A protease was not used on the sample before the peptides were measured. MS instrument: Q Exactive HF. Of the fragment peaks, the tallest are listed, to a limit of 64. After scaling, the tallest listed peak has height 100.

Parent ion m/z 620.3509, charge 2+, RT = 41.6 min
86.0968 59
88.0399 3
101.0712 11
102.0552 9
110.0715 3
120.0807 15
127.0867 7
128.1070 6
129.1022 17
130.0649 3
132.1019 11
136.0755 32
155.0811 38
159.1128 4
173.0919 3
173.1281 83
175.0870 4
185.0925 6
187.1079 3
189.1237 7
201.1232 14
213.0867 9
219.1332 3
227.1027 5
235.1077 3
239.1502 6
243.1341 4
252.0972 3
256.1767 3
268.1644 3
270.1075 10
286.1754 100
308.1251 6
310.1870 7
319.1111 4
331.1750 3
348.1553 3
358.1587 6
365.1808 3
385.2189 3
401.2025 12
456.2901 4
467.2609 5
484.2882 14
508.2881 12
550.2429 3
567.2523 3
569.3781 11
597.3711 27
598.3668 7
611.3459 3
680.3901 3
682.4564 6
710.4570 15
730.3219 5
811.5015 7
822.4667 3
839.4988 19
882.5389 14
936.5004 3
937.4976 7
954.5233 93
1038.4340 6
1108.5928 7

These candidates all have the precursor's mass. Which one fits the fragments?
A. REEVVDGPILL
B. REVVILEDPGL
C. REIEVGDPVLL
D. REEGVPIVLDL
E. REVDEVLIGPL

B

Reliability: confident, 98%
Assigned peaks: y3 (286.1754), b8 (954.5233), immonium L/I (86.0968), int(PG) (155.0811), b5 (597.3711), b7 (839.4988), b6 (710.4570), b4 (484.2882), y4 (401.2025), a5 (569.3781), y1 (132.1019), int(DPG) (270.1075), int(DP) (213.0867), immonium E (102.0552), a7 (811.5015), b10 (1108.5928), y2 (189.1237), b8-NH3 (937.4976), int(PG-CO) (127.0867), int(DP-CO) (185.0925), int(LED) (358.1587), a6 (682.4564), b4-NH3 (467.2609), a4 (456.2901), int(LE) (243.1341), y3-H2O (268.1644), b3 (385.2189), parent-H2O++ (611.3459), b7-NH3 (822.4667), immonium D (88.0399)